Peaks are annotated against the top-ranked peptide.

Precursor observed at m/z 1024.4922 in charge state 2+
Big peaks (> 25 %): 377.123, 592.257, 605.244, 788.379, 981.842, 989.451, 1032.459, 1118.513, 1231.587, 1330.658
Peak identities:
y13 1231.587
y8 788.379
y11 989.451
y12 1118.513
y14 1330.658
y6 592.257
b5 605.244
Rank 1: MNMLDLVLEGGSPVGTDN(deam)GK [favoured]

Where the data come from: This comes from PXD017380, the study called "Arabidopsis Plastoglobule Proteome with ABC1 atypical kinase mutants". organism=Arabidopsis thaliana. Sample conditions: strain: Col-0; time: 2.5 weeks growth; medium: soil, 16 hour photoperiod. Proteins were proteolysed with trypsin. The spectra were recorded on Q Exactive.